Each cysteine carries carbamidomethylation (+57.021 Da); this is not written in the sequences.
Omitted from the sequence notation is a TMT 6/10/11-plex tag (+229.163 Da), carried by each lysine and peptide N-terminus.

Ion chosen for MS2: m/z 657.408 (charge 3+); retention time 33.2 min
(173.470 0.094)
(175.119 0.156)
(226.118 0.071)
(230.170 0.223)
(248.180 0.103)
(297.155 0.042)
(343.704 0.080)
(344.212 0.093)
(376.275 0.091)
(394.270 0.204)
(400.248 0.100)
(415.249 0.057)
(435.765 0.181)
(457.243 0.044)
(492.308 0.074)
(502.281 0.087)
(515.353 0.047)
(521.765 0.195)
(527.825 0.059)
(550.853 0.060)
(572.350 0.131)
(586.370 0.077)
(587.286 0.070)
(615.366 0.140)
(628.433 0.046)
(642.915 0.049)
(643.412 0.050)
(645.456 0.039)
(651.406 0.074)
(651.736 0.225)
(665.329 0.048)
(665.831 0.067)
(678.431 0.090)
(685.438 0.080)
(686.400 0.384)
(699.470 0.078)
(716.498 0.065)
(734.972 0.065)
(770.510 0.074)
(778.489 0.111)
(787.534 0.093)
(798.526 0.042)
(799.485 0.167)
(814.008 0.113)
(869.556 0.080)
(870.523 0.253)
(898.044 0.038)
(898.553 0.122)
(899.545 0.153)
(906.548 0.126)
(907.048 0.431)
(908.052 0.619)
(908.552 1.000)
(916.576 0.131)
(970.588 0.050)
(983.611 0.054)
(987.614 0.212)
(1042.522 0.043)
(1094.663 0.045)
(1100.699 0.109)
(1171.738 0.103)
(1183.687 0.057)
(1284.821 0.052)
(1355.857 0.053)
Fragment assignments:
- y1 +R, 175.119
- y3 +LK, 645.456
- y4 +A, 716.498
- y5 +A, 787.534
- y5 2+, 394.270
- y6 +E, 916.576
- y7 +A, 987.614
- y8 +L, 1100.699
- y8 2+, 550.853
- y9 +A, 1171.738
- y9 2+, 586.370
- y10 +I, 1284.821
- y10 2+, 642.915
- y11 +A, 1355.857
- y11 2+, 678.431
- y12 2+ +L, 734.972
- y13 2+ +S, 778.489
- y14 2+ +A, 814.008
- b1 +N, 344.212
- b2 +A, 415.249
- b3 +S, 502.281
- b4 +L, 615.366
- b5 +A, 686.400
- b6 +I, 799.485
- b7 +A, 870.523
- b8 +L, 983.611
- b10 +AE, 1183.687
- b14 2+, 898.553
- y2-NH3, 515.353
- y3-NH3, 628.433
- y4-NH3, 699.470
- y5-NH3, 770.510
- y6-NH3, 899.545
- y7-NH3, 970.588
- prec-H2O 3+, 651.406
- prec-NH3 3+, 651.736
- whole tag, 230.170
- y10 2+ isotope, 643.412
Candidate sequences:
  NASLAIALAEAALKR (0.99)
Monoisotopic mass: 1969.2090 Da | Intensity explained: 52% | Cleavages seen: 13 of 14 | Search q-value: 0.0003 | Taxon: Chaetomium thermophilum

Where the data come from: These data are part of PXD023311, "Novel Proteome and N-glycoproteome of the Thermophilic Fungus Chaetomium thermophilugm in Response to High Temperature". This sample is of Thermochaetoides thermophila origin. Recorded for this sample: strain: CGMCC 3.17990; material: mycelium; medium: CCM medium; time: 3 days growth; temperature: 30, 50 and 55 °C mixed in one TMT set; fraction: 17. The peptides result from digestion with trypsin. Spectra were acquired by HCD fragmentation; the instrument was Q Exactive Plus.